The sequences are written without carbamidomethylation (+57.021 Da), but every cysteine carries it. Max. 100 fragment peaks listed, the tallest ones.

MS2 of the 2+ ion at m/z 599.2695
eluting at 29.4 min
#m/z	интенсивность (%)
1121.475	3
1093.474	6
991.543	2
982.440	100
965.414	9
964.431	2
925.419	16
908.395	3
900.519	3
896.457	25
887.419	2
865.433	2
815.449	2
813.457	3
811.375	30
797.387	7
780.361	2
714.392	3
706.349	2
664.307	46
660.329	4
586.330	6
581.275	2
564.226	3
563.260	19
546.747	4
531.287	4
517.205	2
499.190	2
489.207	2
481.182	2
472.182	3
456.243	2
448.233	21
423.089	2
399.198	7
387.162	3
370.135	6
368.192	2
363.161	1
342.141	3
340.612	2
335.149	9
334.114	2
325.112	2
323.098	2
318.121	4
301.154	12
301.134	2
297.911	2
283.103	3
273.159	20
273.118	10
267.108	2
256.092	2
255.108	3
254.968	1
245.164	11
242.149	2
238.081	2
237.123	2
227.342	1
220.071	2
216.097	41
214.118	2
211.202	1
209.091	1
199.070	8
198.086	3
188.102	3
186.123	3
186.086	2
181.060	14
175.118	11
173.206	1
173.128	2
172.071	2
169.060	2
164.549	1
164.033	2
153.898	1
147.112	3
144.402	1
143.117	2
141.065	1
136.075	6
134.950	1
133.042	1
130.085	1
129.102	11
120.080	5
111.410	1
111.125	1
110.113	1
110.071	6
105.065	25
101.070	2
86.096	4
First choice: SQGNFTDLCR (0.99)
Chemical formula: C48H76N16O18S
Theoretical neutral mass: 1196.5244 Da
Explained intensity: 59%
Protein: Threonine--tRNA ligase (thrS, A0A0S3UHV0)
Cleavage: one end was not made by the enzyme
Residues whose order the peaks leave open: S1-Q2
Ion assignments:
immonium L/I 86.10
immonium Q 101.07
immonium F 120.08
immonium C(cam) 133.04
int GN 172.07
y1 175.12
int QG 186.09
a2 188.10
b2-H2O 198.09
b2-NH3 199.07
b2 216.10
b3-H2O 255.11
b3-NH3 256.09
b3 273.12
y2-NH3 318.12
y2 335.15
b4-NH3 370.14
b4 387.16
y3 448.23
b5-NH3 517.21
y9-H2O++ 546.75
y4 563.26
y5 664.31
y6 811.38
y7-NH3 908.40
y7 925.42
y8-H2O 964.43
y8-NH3 965.41
y8 982.44
y9-NH3 1093.47

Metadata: The biological material was derived from Prevotella intermedia ATCC 25611 = DSM 20706. Recorded for this sample: strain: ATCC 25611. The digest was prepared with trypsin. The mass spectrometer was Orbitrap Fusion Lumos.